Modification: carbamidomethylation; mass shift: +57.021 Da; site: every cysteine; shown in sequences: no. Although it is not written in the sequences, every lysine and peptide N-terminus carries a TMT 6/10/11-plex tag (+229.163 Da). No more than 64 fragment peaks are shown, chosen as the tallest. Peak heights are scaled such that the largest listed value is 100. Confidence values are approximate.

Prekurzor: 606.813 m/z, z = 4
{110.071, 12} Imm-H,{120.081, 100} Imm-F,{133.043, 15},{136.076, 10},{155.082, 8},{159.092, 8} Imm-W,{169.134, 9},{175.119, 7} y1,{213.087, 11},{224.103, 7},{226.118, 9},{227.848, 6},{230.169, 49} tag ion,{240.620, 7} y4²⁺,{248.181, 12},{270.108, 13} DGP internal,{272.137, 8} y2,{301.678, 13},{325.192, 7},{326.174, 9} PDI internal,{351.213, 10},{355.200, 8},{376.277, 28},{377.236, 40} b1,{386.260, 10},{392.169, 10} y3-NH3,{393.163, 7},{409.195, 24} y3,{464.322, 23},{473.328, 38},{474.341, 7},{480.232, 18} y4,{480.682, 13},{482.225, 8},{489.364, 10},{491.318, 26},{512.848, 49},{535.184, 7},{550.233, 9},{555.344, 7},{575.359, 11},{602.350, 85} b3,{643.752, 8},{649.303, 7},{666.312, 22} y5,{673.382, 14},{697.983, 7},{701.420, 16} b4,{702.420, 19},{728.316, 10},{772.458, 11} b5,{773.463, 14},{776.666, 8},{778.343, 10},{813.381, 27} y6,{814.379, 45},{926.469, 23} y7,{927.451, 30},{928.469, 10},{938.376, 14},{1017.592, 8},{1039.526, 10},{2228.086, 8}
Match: FPQVAATGDGPDIIFWAHD(-18.01)R (90%)
Modifications: dehydration on D19 | Calculated monoisotopic mass: 2423.2225 Da | Share of listed intensity explained: 45% | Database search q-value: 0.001 | Taxon: Escherichia coli | Measured neutral mass: 2423.223 Da

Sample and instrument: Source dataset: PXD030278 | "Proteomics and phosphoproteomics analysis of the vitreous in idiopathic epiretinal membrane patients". The sample was sourced from Homo sapiens. The study characterizes the vitreous proteome and phosphoproteome of patients with idiopathic epiretinal membrane, compared with patients with idiopathic macular hole as controls, to find fibrosis-related biomarkers and therapeutic targets. Samples were TMT-labelled and pooled, with parallel reaction monitoring used for verification. Sample details: material: vitreous humor. Proteolysis was carried out with trypsin. Spectra from Orbitrap Exploris 480, fragmentation method HCD.